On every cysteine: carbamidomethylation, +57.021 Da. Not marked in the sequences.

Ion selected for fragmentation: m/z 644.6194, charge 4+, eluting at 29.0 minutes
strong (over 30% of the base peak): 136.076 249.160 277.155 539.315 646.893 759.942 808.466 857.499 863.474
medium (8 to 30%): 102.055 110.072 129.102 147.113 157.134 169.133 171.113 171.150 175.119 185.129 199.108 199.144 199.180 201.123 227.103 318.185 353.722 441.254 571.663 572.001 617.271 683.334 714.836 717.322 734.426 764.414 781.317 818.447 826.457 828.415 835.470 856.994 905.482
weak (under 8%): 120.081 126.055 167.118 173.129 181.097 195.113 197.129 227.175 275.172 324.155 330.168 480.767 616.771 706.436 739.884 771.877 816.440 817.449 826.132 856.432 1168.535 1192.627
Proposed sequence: VGQRPPVEPPPEPTLLALQRPQR, 0.90
Modifications: none; Precursor error: +3.5 ppm; Intensity explained: 43%; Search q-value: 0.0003; Protein's organism: Homo sapiens; Observed mass: 2574.448 Da; Order not fixed by the main ion series: G2-R4, P11-E12, P13-Q22
Peak assignments:
Imm-E 102.055
a2 129.102
y1 175.119
b6(2+) 318.185
internal EPP 324.155
b4 441.254
b9(2+) 480.767
y14(3+) 539.315
y15(3+) 571.663
y15(3+) 13C 572.001
y11(2+) 646.893
a7 706.436
b7 734.426
y13(2+) 759.942
y14(2+) 808.466
y22(3+) 826.132
y15(2+) 856.994
y15(2+) 13C 857.499
b8 863.474

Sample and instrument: Taxonomy: Homo sapiens. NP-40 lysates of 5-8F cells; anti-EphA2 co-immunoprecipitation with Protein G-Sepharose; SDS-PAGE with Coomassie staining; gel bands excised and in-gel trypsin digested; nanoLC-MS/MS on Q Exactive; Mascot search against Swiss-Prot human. Experimental condition: strain: 5-8F nasopharyngeal carcinoma cell line; material: cell lysate; health: nasopharyngeal carcinoma; extract: anti-EphA2 co-immunoprecipitate, SDS-PAGE in-gel tryptic digest. Digestion of the proteins employed trypsin. Fragmentation by HCD; spectra measured on Q Exactive.